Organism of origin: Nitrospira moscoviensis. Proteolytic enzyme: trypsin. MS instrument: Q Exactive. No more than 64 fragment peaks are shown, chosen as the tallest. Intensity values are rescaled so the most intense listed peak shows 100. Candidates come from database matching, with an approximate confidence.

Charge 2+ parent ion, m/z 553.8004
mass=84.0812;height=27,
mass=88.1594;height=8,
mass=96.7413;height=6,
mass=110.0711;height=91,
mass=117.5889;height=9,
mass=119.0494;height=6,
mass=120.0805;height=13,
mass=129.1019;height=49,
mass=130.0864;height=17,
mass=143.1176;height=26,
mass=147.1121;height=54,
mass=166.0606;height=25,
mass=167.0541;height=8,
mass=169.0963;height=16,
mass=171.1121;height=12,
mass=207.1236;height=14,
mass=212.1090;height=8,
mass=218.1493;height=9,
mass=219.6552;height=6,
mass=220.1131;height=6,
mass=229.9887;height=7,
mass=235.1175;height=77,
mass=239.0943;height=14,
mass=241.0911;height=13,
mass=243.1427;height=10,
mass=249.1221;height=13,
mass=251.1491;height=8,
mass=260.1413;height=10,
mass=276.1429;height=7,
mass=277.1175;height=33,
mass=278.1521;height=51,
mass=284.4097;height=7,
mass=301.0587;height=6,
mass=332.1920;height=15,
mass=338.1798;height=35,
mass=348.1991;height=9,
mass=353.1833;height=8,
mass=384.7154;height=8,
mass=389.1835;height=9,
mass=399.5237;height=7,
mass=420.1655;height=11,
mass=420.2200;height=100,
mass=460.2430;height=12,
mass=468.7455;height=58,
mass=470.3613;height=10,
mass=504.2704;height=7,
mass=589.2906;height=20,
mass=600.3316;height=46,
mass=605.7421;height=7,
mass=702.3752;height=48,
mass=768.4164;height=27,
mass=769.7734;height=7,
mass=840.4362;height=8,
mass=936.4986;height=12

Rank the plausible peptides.
VAPHIEQNAK
Reliability: near certain

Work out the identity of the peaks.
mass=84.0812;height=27 K-NH3 immonium,
mass=88.1594;height=8 unknown,
mass=96.7413;height=6 unknown,
mass=110.0711;height=91 H immonium,
mass=117.5889;height=9 unknown,
mass=119.0494;height=6 unknown,
mass=120.0805;height=13 unknown,
mass=129.1019;height=49 y1-H2O,
mass=130.0864;height=17 y1-NH3,
mass=143.1176;height=26 a2,
mass=147.1121;height=54 y1,
mass=166.0606;height=25 unknown,
mass=167.0541;height=8 unknown,
mass=169.0963;height=16 int. AP,
mass=171.1121;height=12 b2,
mass=207.1236;height=14 int. PH-CO,
mass=212.1090;height=8 unknown,
mass=218.1493;height=9 y2,
mass=219.6552;height=6 unknown,
mass=220.1131;height=6 unknown,
mass=229.9887;height=7 unknown,
mass=235.1175;height=77 int. PH,
mass=239.0943;height=14 unknown,
mass=241.0911;height=13 unknown,
mass=243.1427;height=10 unknown,
mass=249.1221;height=13 unknown,
mass=251.1491;height=8 int. HI,
mass=260.1413;height=10 unknown,
mass=276.1429;height=7 unknown,
mass=277.1175;height=33 unknown,
mass=278.1521;height=51 unknown,
mass=284.4097;height=7 unknown,
mass=301.0587;height=6 unknown,
mass=332.1920;height=15 y3,
mass=338.1798;height=35 unknown,
mass=348.1991;height=9 int. PHI,
mass=353.1833;height=8 unknown,
mass=384.7154;height=8 unknown,
mass=389.1835;height=9 unknown,
mass=399.5237;height=7 unknown,
mass=420.1655;height=11 unknown,
mass=420.2200;height=100 y7(2+),
mass=460.2430;height=12 unknown,
mass=468.7455;height=58 y8(2+),
mass=470.3613;height=10 unknown,
mass=504.2704;height=7 y9(2+),
mass=589.2906;height=20 y5,
mass=600.3316;height=46 unknown,
mass=605.7421;height=7 unknown,
mass=702.3752;height=48 y6,
mass=768.4164;height=27 unknown,
mass=769.7734;height=7 unknown,
mass=840.4362;height=8 unknown,
mass=936.4986;height=12 unknown

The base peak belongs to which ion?
That's y7(2+) at m/z 420.2200, in other words the last 7 residues (HIEQNAK), charge 2+.